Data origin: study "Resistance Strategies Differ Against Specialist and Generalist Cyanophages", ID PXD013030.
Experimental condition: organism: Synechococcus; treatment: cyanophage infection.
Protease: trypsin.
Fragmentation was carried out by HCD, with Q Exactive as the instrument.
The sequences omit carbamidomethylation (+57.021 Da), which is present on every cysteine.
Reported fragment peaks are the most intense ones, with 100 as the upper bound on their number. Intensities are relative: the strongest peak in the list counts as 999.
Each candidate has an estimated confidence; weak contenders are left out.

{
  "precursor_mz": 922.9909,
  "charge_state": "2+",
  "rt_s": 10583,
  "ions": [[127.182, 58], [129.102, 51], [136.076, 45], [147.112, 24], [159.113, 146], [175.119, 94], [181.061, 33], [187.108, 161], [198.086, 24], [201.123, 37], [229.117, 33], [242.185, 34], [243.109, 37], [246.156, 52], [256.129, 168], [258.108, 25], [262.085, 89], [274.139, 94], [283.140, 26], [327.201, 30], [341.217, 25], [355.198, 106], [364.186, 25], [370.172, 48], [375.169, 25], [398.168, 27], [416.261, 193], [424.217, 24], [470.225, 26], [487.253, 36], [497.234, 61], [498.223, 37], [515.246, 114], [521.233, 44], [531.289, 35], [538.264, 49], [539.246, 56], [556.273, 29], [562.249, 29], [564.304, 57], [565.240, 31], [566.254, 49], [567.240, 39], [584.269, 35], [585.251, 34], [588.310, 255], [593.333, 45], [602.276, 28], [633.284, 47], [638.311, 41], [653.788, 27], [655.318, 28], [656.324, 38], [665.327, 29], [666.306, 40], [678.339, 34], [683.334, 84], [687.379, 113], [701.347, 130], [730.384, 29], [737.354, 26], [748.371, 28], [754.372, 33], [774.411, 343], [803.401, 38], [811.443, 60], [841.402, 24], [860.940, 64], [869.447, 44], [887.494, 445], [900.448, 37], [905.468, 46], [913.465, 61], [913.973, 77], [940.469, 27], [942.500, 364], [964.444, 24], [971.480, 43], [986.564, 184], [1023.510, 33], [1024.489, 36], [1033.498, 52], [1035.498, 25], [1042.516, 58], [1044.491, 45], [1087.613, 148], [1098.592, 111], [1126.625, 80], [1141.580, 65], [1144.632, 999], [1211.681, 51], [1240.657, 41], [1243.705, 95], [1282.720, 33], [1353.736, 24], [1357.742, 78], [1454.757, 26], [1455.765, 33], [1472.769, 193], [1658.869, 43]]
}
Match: SVSVS(+27.99)NVGSVLTVGDGIAR
Conf.: 0.60
Other contenders: SVSVS(+27.99)NVGSLVTVGDGIAR (0.25)
Precursor neutral mass: 1843.967 Da
Peaks accounted for, assuming the first:
159.113  a2
175.119  y1
187.108  b2
201.123  int TV
246.156  y2
256.129  b3-H2O
274.139  b3
355.198  b4-H2O
416.261  y4
470.225  b5-H2O
531.289  y5
564.304  y12-NH3++
584.269  b6-H2O
585.251  b6-NH3
588.310  y6
602.276  b6
683.334  b7-H2O
687.379  y7
701.347  b7
1087.613  y11
1126.625  y12-H2O
1141.580  b12-NH3
1144.632  y12
1243.705  y13
1357.742  y14
1454.757  y15-H2O
1455.765  y15-H2O isotope
1472.769  y15
1658.869  y17